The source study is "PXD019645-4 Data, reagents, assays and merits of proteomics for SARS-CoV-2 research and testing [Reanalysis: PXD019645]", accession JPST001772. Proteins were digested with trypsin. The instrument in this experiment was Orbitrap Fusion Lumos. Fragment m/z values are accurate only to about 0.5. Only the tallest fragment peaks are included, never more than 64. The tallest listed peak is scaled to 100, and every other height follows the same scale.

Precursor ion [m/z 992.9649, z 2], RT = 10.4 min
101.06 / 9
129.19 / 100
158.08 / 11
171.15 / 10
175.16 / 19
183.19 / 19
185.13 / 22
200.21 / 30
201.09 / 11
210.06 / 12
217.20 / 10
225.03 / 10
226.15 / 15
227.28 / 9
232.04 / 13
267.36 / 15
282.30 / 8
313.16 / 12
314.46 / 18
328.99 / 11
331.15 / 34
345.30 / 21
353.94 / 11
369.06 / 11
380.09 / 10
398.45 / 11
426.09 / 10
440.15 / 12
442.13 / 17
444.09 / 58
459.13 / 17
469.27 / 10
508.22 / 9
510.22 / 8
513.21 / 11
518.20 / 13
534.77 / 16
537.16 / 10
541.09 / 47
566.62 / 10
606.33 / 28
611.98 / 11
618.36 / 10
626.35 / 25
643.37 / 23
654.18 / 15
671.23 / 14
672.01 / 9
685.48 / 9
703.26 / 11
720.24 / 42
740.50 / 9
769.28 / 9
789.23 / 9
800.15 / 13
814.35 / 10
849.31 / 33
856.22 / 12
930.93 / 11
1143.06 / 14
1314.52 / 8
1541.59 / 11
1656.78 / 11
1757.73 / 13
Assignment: KVTDNISSC[Carbamidomethyl]MENFNLGR (99%)
Mods: carbamidomethylation on C9; Calculated monoisotopic mass: 1983.9142 Da; Intensity explained: 37%; Measured neutral mass: 1983.915 Da
Peak annotations: 232.04 y2 +GR; 459.13 y4 +NL; 606.33 y5 +F; 720.24 y6 +N; 849.31 y7 +E; 1314.52 y11; 1541.59 y13 +NI; 1757.73 y15 +TD; 328.99 b3 +KVT; 444.09 b4 +D; 671.23 b6 +NI; 442.13 y4-17; 703.26 y6-17; 210.06 b2-18; 426.09 b4-18; 541.09 b5-17; 654.18 b6-17; 101.06 a1; 200.21 a2